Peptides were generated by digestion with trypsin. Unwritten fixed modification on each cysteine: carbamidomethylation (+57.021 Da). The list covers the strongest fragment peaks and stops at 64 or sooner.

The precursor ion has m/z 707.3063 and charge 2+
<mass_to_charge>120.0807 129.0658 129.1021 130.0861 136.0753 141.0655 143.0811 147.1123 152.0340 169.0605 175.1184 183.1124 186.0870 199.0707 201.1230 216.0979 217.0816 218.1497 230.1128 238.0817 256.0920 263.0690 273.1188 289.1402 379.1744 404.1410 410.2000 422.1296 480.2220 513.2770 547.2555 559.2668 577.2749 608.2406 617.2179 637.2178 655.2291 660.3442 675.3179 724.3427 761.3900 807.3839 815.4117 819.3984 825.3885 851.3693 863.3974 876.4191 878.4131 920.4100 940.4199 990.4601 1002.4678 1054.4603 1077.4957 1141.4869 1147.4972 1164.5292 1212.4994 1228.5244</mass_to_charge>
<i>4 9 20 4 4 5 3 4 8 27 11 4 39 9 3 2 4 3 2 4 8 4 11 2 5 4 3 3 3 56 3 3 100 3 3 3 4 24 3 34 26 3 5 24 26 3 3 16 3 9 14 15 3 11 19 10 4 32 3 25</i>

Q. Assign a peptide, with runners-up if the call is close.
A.
  GQSSNDTFPTGM(+15.99)R (confident)

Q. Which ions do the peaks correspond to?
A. imm F (120.0807), b2-NH3 (169.0605), y1 (175.1184), b2 (186.0870), internal DT-H2O (199.0707), internal QS (216.0979), internal DT (217.0816), b3-NH3 (256.0920), b3 (273.1188), y3 (379.1744), internal SSND (404.1410), y4 (480.2220), y5-CH4SO (513.2770), y5-H2O (559.2668), y5 (577.2749), y6-CH4SO (660.3442), y6 (724.3427), y7-CH4SO (761.3900), y7-H2O (807.3839), y7 (825.3885), y8-CH4SO (876.4191), y8 (940.4199), y9-CH4SO (990.4601), y9 (1054.4603), y10-CH4SO (1077.4957), y10 (1141.4869), y11-CH4SO (1164.5292), y11 (1228.5244)

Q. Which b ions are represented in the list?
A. b2 and b3.